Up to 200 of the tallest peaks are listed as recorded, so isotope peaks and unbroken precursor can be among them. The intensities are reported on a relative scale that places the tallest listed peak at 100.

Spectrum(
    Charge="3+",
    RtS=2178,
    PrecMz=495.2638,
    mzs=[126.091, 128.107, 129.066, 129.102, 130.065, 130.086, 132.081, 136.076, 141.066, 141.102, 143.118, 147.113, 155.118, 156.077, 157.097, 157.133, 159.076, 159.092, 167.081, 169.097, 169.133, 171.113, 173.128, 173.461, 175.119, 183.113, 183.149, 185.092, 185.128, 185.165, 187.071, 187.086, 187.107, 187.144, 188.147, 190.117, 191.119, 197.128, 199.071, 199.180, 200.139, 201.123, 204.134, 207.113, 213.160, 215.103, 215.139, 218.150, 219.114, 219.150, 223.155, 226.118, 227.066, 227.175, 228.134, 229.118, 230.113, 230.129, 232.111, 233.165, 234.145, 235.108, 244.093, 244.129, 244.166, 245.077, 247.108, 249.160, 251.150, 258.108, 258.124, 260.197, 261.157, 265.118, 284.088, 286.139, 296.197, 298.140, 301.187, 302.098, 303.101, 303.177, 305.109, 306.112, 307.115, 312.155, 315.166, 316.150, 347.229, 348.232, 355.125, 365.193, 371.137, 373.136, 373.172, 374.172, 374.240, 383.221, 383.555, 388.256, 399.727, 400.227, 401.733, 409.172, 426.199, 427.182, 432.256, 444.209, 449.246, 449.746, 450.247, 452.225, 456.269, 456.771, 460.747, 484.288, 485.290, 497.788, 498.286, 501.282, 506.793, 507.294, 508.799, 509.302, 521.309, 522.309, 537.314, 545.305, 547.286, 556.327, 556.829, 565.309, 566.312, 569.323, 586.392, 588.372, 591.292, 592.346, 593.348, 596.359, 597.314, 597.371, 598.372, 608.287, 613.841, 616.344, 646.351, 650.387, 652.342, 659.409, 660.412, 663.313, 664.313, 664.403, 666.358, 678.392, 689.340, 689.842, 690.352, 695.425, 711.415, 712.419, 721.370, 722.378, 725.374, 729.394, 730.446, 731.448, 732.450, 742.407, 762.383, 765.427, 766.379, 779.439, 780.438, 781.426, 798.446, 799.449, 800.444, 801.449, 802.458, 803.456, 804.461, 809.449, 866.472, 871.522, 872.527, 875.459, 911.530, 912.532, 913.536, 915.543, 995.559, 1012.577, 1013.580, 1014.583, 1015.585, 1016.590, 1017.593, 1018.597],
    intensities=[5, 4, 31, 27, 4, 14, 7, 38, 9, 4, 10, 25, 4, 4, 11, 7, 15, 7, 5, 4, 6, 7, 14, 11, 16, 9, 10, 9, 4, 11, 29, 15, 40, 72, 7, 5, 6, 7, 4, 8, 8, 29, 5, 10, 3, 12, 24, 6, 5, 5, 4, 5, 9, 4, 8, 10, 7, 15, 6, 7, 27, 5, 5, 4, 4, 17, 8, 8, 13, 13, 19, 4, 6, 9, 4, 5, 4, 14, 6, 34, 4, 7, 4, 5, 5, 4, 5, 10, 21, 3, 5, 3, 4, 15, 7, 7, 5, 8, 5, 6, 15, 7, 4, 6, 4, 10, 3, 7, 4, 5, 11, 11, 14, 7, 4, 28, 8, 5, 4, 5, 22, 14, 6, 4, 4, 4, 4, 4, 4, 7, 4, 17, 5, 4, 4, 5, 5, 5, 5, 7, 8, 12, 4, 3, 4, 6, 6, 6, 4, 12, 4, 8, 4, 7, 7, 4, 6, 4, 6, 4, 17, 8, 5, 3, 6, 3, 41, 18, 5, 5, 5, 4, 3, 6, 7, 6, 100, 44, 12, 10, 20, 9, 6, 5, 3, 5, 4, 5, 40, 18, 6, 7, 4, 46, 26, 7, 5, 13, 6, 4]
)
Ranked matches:
1) AGEDVTLSNLHLSK (confidence 99%)
Precursor error: +1.2 ppm; Backbone bonds with an ion: 12 of 13; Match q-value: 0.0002; Residues whose order the peaks leave open: A1-G2
Identified fragments: 798.446 y7; 1012.577 y9; 799.449 y7 isotope; 911.530 y8; 302.098 int. GED; 129.066 b2; 484.288 y4; 234.145 y2; 129.102 y1-H2O; 1013.580 y9 isotope; 147.113 y1; 506.793 y9^2+; 347.229 y3; 912.532 y8 isotope; 711.415 y6; 373.136 b4; 399.727 y7^2+; 456.269 y8^2+; 507.294 y9^2+ isotope; 298.140 int. DVT-H2O; 130.086 y1-NH3; 258.108 b3; 597.371 y5; 452.225 int. SNLH; 316.150 int. DVT; 485.290 y4 isotope; 712.419 y6 isotope; 780.438 y7-H2O; 1014.583 y9 2nd isotope; 400.227 y7^2+ isotope; 456.771 y8^2+ isotope; 556.327 y10^2+; 230.113 a3; 781.426 y7-NH3; 913.536 y8 2nd isotope; 497.788 y9-H2O^2+; 1015.585 y9 3rd isotope; 355.125 b4-H2O; 315.166 int. LSN; 284.088 int. GED-H2O; 303.101 int. GED isotope; 598.372 y5 isotope; 995.559 y9-NH3; 613.841 y11^2+; 498.286 y9-H2O^2+ isotope; 556.829 y10^2+ isotope; 348.232 y3 isotope; 365.193 int. NLH

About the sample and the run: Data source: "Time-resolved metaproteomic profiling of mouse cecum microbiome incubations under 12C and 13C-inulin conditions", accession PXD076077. Protease used: trypsin. Data were collected with HCD fragmentation on Orbitrap Fusion.